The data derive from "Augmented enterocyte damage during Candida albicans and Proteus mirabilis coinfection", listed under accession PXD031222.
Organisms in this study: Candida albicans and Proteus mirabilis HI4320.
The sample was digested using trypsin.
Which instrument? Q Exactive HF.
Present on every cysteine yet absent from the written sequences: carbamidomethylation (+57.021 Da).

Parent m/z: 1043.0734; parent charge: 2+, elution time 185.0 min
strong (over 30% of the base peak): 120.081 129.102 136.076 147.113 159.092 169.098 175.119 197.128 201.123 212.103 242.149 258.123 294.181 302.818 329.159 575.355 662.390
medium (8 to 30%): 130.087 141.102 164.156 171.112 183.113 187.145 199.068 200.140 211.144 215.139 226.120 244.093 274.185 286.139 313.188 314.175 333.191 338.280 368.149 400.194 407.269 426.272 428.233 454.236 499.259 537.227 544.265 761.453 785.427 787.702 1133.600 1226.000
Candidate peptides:
#1 AWAVAIALGVEDQVSPALFK: high
Theoretical neutral mass: 2084.1306 Da
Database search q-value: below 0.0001
Organism: Proteus mirabilis
Order not fixed by the main ion series: A1-W2, I6-V10, E11-Q13, P16-A17
Matched peaks:
* 120.081 = imm. F
* 129.102 = y1-H2O
* 130.087 = y1-NH3
* 147.113 = y1
* 159.092 = imm. W
* 242.149 = int(AVA)
* 258.123 = b2
* 286.139 = int(GVE)
* 294.181 = y2
* 329.159 = b3
* 407.269 = y3
* 428.233 = b4
* 499.259 = b5
* 575.355 = y5
* 662.390 = y6
* 761.453 = y7
* 785.427 = y15-NH3++
* 1133.600 = y10